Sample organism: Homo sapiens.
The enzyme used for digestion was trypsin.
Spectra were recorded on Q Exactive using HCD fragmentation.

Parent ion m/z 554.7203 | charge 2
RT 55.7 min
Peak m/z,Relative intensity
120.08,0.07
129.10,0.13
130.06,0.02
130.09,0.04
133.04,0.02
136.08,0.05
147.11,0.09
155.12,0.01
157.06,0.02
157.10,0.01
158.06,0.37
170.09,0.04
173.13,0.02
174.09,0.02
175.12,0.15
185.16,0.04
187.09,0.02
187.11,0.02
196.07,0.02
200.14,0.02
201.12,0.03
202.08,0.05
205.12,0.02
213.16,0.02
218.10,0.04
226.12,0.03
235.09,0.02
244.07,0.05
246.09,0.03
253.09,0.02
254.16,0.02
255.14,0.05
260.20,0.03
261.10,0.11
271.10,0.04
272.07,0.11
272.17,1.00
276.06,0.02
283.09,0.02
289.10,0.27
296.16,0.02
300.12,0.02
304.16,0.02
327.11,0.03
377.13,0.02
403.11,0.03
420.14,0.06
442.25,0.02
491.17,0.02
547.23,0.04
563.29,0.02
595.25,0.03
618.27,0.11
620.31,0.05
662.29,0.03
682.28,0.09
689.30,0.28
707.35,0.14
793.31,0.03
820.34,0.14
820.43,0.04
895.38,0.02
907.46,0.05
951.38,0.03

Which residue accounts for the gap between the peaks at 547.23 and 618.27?
The gap is 71.04, which matches alanine (A), residue mass 71.04.

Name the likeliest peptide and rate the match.
1) [+43.0058]-NMMAAC[+57.0215]DPR 0.85

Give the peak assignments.
130.06 is a1, 133.04 is Imm-C(cam), 158.06 is b1, 175.12 is y1, 254.16 is y2-H2O, 255.14 is y2-NH3, 261.10 is a2, 272.07 is b2-NH3, 272.17 is y2, 276.06 is C[+57.0215]D internal, 289.10 is b2, 403.11 is b3-NH3, 420.14 is b3, 491.17 is b4, 547.23 is y4, 618.27 is y5, 689.30 is y6, 820.34 is y7, 951.38 is y8

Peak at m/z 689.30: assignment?
m/z 689.30 = y6; the last 6 residues (AACDPR), charge 1+.

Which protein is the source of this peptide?
Tubulin beta-3 chain (TUBB3, Q13509), residues 298 to 306; the same sequence is also encoded elsewhere (other genes: 8).

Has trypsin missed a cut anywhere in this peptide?
The peptide contains none.

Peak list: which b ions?
b1, b2, b3 and b4.